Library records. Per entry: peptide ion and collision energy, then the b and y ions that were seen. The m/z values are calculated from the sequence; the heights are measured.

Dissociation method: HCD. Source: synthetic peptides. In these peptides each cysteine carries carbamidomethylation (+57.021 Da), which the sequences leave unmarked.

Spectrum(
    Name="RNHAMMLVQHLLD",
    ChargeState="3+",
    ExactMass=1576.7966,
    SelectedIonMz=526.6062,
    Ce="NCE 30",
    peak_mz=[134.0448,204.6087,240.1273,247.1288,271.1513,305.6476,371.1678,408.2102,427.7098,477.2440,479.2473,497.2718,541.2733,609.8028,610.2878,625.3304,666.3448,724.3988,741.3283,837.4828,854.4124,953.4808,968.5234,1081.5393,1099.5638],
    h=[8,34,100,13,5,95,64,61,54,29,62,31,70,51,74,15,29,26,38,19,16,12,17,23,7],
    label=["y1","b3²⁺","b4²⁺","y2","b2","b5²⁺","b6²⁺","b3","b7²⁺","b8²⁺","b4","y4","b9²⁺","b10²⁺","b5","y5","b11²⁺","y6","b6","y7","b7","b8","y8","b9","y9"]
)

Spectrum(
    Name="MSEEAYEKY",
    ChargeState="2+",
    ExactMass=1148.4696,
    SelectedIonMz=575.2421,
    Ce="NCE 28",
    peak_mz=[182.0812,219.0798,310.1761,337.1632,348.1224,439.2187,466.2058,477.1650,509.7218,548.2021,602.2820,673.3192,711.2654,802.3618,840.3080,931.4044,968.4030,1018.4364],
    h=[14,34,36,1,8,19,2,7,3,7,25,34,4,31,4,50,1,100],
    label=["y1","b2","y2","y5²⁺","b3","y3","y7²⁺","b4","y8²⁺","b5","y4","y5","b6","y6","b7","y7","b8","y8"]
)

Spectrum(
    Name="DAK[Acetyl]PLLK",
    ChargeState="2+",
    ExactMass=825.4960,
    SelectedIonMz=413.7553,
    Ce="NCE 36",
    peak_mz=[147.1128,187.0713,235.6705,260.1969,320.7232,357.1768,373.2809,454.2296,470.3337,640.4392,711.4763],
    h=[42,18,2,77,5,41,20,2,100,21,1],
    label=["y1","b2","y4²⁺","y2","y5²⁺","b3","y3","b4","y4","y5","y6"]
)

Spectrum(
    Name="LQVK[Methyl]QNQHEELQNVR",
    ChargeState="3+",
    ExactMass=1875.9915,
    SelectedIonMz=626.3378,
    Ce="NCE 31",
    peak_mz=[175.1190,242.1499,274.1874,341.2183,363.2189,388.2303,427.2481,495.7776,512.7621,516.2889,560.2989,576.7914,611.3875,624.8202,629.3729,633.8129,681.3622,697.8422,725.4304,745.3915,758.4155,768.8975,802.4130,818.4317,851.9472,853.4890,882.4610,887.4581,990.5479,1024.5171,1266.6185],
    h=[17,42,2,6,2,9,6,37,41,23,56,1,5,42,44,4,18,5,15,8,82,42,13,91,5,56,13,100,4,28,1],
    label=["y1","b2","y2","b3","b6²⁺","y3","b7²⁺","b8²⁺","y8²⁺","y4","b9²⁺","y9²⁺","b5","b10²⁺","y5","y10²⁺","b11²⁺","y11²⁺","b6","b12²⁺","y6","y12²⁺","b13²⁺","y13²⁺","b14²⁺","b7","y14²⁺","y7","b8","y8","y10"]
)

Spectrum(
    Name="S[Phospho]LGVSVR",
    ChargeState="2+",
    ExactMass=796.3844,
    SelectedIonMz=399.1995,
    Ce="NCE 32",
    peak_mz=[175.1190,274.1874,281.0897,338.1112,361.2194,460.2878,517.3093,630.3933],
    h=[20,3,3,1,29,61,100,14],
    label=["y1","y2","b2","b3","y3","y4","y5","y6"]
)

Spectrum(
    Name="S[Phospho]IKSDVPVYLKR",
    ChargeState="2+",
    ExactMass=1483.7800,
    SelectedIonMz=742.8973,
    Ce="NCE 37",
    peak_mz=[175.1190,303.2139,388.2449,416.2980,579.3613,602.8561,678.4297,775.4825,874.5509,989.5778,1076.6099,1204.7048],
    h=[28,4,2,4,4,12,4,100,47,27,84,10],
    label=["y1","y2","y6²⁺","y3","y4","y10²⁺","y5","y6","y7","y8","y9","y10"]
)